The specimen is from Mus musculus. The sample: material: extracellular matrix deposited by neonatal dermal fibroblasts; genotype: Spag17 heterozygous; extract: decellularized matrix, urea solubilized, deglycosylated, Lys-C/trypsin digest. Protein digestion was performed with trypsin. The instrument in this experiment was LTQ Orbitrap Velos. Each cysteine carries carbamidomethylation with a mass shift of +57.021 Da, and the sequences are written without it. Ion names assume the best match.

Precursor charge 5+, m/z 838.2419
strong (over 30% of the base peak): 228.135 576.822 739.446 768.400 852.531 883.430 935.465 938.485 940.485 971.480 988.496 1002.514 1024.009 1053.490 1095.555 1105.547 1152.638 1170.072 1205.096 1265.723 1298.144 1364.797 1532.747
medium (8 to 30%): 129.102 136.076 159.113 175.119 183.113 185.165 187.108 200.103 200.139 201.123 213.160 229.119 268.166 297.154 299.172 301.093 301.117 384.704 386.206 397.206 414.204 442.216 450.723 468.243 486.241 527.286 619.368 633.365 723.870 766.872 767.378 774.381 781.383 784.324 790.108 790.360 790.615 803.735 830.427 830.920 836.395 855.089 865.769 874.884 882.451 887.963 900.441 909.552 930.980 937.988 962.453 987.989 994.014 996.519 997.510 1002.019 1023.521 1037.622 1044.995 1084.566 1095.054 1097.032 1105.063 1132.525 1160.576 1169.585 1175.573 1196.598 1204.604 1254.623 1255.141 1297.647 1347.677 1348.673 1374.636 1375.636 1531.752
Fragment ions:
y1: 175.119
y6: 768.400
y6++: 384.704
y7: 883.430
y7++: 442.216
y8: 996.519
y12: 1532.747
y12++: 766.872
y13++: 830.920
y15++: 930.980
y16++: 988.496
y17++: 1024.009
y18++: 1105.547
y19++: 1169.585
y20++: 1205.096
y20+++: 803.735
y21++: 1254.623
y22++: 1298.144
y22+++: 865.769
y23++: 1347.677
b2: 213.160
b6: 739.446
b7: 852.531
b8: 909.552
b9: 1037.622
b10: 1152.638
b10++: 576.822
b11: 1265.723
b11++: 633.365
b12: 1364.797
y18-NH3++: 1097.032
y19-H2O++: 1160.576
a2: 185.165
int. VS-CO: 159.113
int. TV-H2O: 183.113
int. VS: 187.108
int. AQ: 200.103
int. VQ-CO: 200.139
int. TV: 201.123
int. VQ: 228.135
int. DL: 229.119
int. IGQ: 299.172
int. GQD: 301.117
int. SVAQ: 386.206
imm(Y): 136.076
y12++ iso1: 767.378
First choice: VIQRLEIGQDLVQVSVAQYADTVKPEFYLN[Deamidated]SYTNKR isolated at M+1, probability 0.85
Modified residues: deamidation on N30
Elemental formula: C188H297N49O59
Theoretical neutral mass: 4185.1746 Da
Backbone bonds with an ion: 23 of 35
Precursor neutral mass: 4186.173 Da (M+1 peak)